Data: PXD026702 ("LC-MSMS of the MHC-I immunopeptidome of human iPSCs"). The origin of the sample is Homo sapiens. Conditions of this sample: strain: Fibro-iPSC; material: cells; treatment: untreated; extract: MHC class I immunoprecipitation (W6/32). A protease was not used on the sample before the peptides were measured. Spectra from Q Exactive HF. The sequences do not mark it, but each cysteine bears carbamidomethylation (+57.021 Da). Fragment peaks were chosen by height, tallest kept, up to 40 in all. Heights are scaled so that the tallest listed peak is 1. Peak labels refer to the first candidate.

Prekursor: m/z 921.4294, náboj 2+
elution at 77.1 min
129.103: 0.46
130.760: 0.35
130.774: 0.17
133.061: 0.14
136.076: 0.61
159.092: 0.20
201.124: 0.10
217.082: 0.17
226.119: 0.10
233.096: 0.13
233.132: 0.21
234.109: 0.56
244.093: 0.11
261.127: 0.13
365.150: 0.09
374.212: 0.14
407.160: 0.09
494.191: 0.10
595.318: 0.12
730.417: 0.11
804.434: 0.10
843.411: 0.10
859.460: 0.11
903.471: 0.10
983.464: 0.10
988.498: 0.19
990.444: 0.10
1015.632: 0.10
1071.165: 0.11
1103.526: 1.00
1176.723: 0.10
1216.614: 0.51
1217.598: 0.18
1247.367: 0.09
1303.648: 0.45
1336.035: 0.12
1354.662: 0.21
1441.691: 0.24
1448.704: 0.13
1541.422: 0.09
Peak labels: 133.061 (y1 +N) | 234.109 (y2 +T) | 365.150 (y3 +M) | 261.127 (b2 +M(+15.99)I) | 374.212 (b3 +I) | 730.417 (b6 +DKL) | 859.460 (b7 +E) | 988.498 (b8 +E) | 1103.526 (b9 +D) | 1216.614 (b10 +I) | 1303.648 (b11 +S) | 217.082 (y2-NH3) | 233.132 (a2) | 201.124 (int IS) | 233.096 (int MT) | 407.160 (int SSMT)
Call: M(+15.99)IIDKLEEDISSSMTN (near certain)
Precursor mass error: +0.4 ppm; Bond coverage: 11 of 15; Residues the ladder does not order: M1-I2, D4-L6